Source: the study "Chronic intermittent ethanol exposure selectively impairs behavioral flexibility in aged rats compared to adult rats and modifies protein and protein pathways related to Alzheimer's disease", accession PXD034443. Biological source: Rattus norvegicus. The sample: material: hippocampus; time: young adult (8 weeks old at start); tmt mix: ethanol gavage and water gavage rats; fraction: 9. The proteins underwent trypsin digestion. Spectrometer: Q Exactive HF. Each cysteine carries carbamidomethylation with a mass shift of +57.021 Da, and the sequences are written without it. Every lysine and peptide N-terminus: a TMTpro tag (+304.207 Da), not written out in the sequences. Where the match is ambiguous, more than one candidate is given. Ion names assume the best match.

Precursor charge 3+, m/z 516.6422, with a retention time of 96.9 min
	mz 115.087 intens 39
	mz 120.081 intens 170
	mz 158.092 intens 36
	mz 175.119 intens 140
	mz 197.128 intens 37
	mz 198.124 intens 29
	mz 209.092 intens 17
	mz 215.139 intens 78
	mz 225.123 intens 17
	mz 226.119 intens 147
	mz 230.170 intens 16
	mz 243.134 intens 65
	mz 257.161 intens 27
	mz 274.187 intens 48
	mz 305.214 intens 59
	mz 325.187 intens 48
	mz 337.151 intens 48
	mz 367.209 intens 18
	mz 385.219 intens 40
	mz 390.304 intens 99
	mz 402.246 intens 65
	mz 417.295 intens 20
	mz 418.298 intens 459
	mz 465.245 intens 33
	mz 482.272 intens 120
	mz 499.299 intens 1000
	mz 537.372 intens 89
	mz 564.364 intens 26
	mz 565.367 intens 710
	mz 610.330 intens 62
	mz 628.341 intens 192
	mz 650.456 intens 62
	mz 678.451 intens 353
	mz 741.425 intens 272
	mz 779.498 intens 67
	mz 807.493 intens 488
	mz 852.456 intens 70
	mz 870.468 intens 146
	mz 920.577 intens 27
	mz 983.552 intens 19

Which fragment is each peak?
m/z 499.299: y4+
m/z 565.367: b2+
m/z 807.493: b4+
m/z 418.298: b1+
m/z 678.451: b3+
m/z 741.425: y6+
m/z 628.341: y5+
m/z 120.081: imm(F)
m/z 226.119: internal PQ
m/z 870.468: y7+
m/z 175.119: y1+
m/z 482.272: y4-NH3+
m/z 390.304: a1+
m/z 537.372: a2+
m/z 215.139: internal LE-CO
m/z 852.456: y7-H2O+
m/z 779.498: a4+
m/z 402.246: y3+
m/z 243.134: internal LE
m/z 610.330: y5-H2O+
m/z 650.456: a3+
m/z 305.214: cleaved tag
m/z 274.187: y2+
m/z 325.187: internal PQV
m/z 385.219: y3-NH3+
m/z 158.092: y1-NH3+
m/z 198.124: internal PQ-CO
m/z 920.577: b5+
m/z 257.161: y2-NH3+
m/z 983.552: y8+
m/z 225.123: internal LE-H2O

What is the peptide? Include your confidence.
  LFLELEPQVR, 99%

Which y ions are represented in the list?
y1, y2, y3, y4, y5, y6, y7 and y8.

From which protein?
COP9 signalosome complex subunit 1 (Gps1, P97834), residues 298 to 307.

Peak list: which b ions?
b1, b2, b3, b4 and b5.